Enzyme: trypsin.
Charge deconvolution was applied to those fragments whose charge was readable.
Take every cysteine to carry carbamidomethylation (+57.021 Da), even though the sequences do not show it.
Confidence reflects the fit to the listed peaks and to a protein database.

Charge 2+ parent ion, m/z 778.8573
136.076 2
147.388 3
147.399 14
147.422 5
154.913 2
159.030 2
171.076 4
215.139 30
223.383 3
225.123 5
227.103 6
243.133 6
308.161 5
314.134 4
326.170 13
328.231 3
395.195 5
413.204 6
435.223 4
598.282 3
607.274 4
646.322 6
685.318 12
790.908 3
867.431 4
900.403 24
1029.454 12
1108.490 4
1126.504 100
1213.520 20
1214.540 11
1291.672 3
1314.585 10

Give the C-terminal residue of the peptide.
Lysine, written K.

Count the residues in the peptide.
Number of residues: 14.

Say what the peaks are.
435.223 is y4, 598.282 is y5, 685.318 is y6, 900.403 is y8, 1029.454 is y9, 1126.504 is y10, 1213.520 is y11, 607.274 is y11++, 1314.585 is y12, 243.133 is b2, 1108.490 is y10-H2O, 225.123 is b2-H2O, 326.170 is b3-H2O, 413.204 is b4-H2O, 215.139 is a2, 227.103 is PE internal, 314.134 is SPE internal, 136.076 is imm(Y)

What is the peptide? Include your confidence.
ELTSPESQSYNSSK (99%)

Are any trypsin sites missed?
No site was missed.

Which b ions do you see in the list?
b2.

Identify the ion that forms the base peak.
At m/z 1126.504: y10, corresponding to the last 10 residues (PESQSYNSSK), charge 1+.

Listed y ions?
y4, y5, y6, y8, y9, y10, y11 and y12.